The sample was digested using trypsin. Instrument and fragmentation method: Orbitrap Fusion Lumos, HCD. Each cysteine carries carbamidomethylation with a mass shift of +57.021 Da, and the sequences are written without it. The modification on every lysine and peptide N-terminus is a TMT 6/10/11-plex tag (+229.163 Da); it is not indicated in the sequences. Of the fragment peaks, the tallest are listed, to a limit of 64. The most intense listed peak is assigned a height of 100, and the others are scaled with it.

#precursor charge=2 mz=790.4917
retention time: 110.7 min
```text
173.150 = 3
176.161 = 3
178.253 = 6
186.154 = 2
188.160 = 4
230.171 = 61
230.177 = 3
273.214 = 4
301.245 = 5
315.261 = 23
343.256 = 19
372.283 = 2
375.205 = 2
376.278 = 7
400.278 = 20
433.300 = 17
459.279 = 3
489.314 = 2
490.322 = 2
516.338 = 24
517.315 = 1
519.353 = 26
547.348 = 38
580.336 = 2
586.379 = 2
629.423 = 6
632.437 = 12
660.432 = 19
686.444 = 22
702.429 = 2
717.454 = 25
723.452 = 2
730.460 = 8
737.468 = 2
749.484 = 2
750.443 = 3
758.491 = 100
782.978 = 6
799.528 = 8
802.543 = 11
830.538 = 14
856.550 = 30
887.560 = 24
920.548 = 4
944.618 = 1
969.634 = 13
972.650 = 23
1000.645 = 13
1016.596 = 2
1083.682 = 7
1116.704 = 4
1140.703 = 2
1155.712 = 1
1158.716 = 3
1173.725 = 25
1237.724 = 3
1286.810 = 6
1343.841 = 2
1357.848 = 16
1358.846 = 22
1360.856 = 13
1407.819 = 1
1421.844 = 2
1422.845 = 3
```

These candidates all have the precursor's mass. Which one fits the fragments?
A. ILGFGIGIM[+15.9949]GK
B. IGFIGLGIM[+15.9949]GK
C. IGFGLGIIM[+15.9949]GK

Candidate B, IGFIGLGIM[+15.9949]GK. Matched b and y ions: 12 for A, 15 for B and 11 for C.

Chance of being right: 99%
Ion assignments:
376.278  y1
433.300  y2
580.336  y3
750.443  y5
920.548  y7
517.315  y8++
1237.724  y10
343.256  b1
400.278  b2
547.348  b3
660.432  b4
717.454  b5
830.538  b6
887.560  b7
1000.645  b8
516.338  y3-CH4SO
629.423  y4-CH4SO
686.444  y5-CH4SO
799.528  y6-CH4SO
856.550  y7-CH4SO
969.634  y8-CH4SO
1116.704  y9-CH4SO
1173.725  y10-CH4SO
1083.682  b9-CH4SO
1140.703  b10-CH4SO
315.261  a1
372.283  a2
519.353  a3
632.437  a4
802.543  a6
972.650  a8
758.491  precursor-CH4SO++
375.205  int GFIG
230.171  whole tag